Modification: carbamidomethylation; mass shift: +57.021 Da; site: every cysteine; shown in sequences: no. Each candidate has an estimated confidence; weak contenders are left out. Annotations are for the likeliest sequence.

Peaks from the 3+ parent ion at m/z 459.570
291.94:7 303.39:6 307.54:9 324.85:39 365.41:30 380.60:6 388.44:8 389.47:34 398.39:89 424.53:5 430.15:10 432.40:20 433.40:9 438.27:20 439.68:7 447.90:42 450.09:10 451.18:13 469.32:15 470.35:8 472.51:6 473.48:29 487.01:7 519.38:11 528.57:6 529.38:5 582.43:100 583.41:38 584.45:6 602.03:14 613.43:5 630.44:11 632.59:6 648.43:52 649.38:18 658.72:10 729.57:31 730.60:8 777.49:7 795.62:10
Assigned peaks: y2 = 303.39 | y3 = 432.40 | y5 = 648.43 | y5 2+ = 324.85 | y6 = 795.62 | b4 = 469.32 | b5 = 582.43 | b5 2+ = 291.94 | b6 = 729.57 | b6 2+ = 365.41 | b8 2+ = 473.48 | b10 2+ = 602.03 | y5-H2O = 630.44 | y6-H2O = 777.49 | b3 or y6 2+ = 398.39 | b5 M+1 = 583.41 | y5 M+1 = 649.38 | b6 M+1 = 730.60
Suggested sequence: HIFALFN[+0.9840]TEQR (good)
PTMs: deamidation on N7; Monoisotopic mass: 1375.6884 Da; Share of listed intensity explained: 68%; Organism: Mus musculus

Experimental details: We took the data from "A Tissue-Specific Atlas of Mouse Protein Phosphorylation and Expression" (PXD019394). Sampled organism(s): Mus musculus. Sample details: run type: fraction series; material: brain; extract: whole proteome, in-gel tryptic digest; fraction: 5. Protein cleavage by trypsin. Mass spectrometer LTQ Orbitrap, fragmentation CID. MS2 resolution: low (0.5 m/z tolerance).